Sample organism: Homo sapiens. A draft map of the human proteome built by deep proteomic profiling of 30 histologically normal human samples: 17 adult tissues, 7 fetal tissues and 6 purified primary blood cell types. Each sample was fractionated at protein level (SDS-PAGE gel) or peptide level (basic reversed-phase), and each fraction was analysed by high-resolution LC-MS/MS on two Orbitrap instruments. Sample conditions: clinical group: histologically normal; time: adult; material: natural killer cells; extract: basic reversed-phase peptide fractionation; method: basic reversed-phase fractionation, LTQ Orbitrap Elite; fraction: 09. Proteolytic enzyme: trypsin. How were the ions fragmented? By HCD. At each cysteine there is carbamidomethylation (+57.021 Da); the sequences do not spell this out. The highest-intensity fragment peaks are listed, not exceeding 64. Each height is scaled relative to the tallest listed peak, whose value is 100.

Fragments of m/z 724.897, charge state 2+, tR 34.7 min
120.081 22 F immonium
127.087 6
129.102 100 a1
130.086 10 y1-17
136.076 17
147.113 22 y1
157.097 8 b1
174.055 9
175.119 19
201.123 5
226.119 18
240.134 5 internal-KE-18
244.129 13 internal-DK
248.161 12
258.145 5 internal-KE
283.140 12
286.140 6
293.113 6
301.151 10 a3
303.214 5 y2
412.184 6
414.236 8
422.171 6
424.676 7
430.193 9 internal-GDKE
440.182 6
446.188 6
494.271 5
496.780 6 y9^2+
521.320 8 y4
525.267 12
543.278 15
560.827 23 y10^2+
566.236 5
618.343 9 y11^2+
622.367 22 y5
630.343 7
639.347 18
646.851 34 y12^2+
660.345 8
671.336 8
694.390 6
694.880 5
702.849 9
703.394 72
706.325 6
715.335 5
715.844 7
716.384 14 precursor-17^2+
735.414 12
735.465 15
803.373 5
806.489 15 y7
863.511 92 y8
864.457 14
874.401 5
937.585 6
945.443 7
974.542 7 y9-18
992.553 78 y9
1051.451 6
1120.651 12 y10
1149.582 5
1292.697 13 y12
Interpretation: (carb)-IGDKEGALTAFRK
Reliability: 0.99
Mods: carbamylation on the N-terminus; Monoisotopic mass: 1447.7783 Da; Matched intensity: 57%; Bonds covered: 10 of 12; Protein: 26S proteasome non-ATPase regulatory subunit 6 (PSMD6, Q15008); Species: Homo sapiens; Neutral mass: 1447.779 Da